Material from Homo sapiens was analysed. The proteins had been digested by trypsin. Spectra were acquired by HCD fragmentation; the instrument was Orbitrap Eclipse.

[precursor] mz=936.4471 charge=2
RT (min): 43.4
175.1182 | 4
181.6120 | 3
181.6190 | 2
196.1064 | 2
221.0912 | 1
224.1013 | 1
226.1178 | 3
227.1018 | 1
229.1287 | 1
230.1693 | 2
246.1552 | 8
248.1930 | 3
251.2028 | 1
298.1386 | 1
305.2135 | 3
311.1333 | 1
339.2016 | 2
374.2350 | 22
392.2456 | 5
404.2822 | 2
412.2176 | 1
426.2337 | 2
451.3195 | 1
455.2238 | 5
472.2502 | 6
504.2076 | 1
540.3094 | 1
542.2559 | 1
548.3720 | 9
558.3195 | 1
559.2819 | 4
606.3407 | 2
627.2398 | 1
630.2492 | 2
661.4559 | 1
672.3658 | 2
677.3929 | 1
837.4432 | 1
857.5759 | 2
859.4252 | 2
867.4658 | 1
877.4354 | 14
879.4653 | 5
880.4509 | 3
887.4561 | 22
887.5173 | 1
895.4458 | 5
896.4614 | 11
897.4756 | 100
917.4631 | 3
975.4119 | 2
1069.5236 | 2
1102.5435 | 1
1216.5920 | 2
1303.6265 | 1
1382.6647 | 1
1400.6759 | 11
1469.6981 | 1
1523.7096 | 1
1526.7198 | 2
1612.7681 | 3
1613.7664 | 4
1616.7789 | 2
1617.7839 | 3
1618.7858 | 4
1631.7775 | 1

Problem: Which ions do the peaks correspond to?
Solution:
* 175.1182 = y1 +R
* 246.1552 = y2 +A
* 472.2502 = y4 +PE
* 559.2819 = y5 +S
* 672.3658 = y6 +L
* 897.4756 = y8 +PQ
* 1069.5236 = y10 +GD
* 1216.5920 = y11 +F
* 1303.6265 = y12 +S
* 1400.6759 = y13 +P
* 975.4119 = b6
* 229.1287 = y2-17
* 455.2238 = y4-17
* 542.2559 = y5-17
* 879.4653 = y8-18
* 880.4509 = y8-17
* 1382.6647 = y13-18
* 558.3195 = b3-98
* 877.4354 = b6-98
* 1102.5435 = b8-98
* 887.4561 = prec-98(2+)
* 226.1178 = internal PQ
* 227.1018 = internal PE
* 298.1386 = internal PEA
* 339.2016 = internal PQL
* 426.2337 = internal PQLS
* 504.2076 = internal PSFGD
* 305.2135 = whole tag

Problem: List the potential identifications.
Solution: [TMTpro]-S[Phospho]PSFGDPQLSPEAR
Probability correct: 99%
Also possible: nothing close

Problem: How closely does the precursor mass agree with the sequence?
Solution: Theoretical m/z 936.4466; mass error +0.5 ppm.

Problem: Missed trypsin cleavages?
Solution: None present.